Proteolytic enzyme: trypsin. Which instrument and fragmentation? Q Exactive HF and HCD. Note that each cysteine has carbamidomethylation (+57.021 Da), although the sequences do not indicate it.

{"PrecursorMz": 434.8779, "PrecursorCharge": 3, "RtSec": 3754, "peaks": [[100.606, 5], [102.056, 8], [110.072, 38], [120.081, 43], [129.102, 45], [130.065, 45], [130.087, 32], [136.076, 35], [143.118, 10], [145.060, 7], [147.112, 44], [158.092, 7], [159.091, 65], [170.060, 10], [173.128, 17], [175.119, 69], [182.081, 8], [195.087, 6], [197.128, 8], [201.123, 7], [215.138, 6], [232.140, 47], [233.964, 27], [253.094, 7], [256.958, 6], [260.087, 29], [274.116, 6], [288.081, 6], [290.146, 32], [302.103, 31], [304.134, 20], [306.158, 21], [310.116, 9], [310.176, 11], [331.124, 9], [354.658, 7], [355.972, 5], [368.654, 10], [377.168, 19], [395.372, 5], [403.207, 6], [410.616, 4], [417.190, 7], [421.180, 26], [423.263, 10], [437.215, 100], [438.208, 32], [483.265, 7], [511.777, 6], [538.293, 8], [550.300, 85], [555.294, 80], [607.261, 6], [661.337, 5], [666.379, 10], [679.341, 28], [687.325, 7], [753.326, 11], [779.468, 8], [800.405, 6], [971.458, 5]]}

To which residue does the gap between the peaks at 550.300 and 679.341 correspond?
Spacing 129.041 -> glutamate (E), residue mass 129.043.

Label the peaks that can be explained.
* 102.06 = imm(E)
* 110.07 = imm(H)
* 120.08 = imm(F)
* 158.09 = y(1)-NH3
* 159.09 = imm(W)
* 175.12 = y(1)
* 195.09 = GH internal
* 253.09 = HD internal
* 290.15 = y(2)
* 304.13 = b(5)-NH3^2
* 306.16 = b(3)-NH3
* 310.12 = GHD internal
* 368.65 = b(6)-NH3^2
* 377.17 = b(6)^2
* 421.18 = b(4)-NH3
* 437.22 = y(3)
* 438.21 = b(4)
* 550.30 = y(4)
* 607.26 = b(5)-NH3
* 661.34 = y(5)-H2O
* 679.34 = y(5)
* 753.33 = b(6)

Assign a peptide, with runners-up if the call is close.
1. KGHDWELFDR | high, 99%

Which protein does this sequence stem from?
Protein Ycf2 (ycf2-A, P56786), residues 229 to 238 (other genes whose proteins hold it: 1).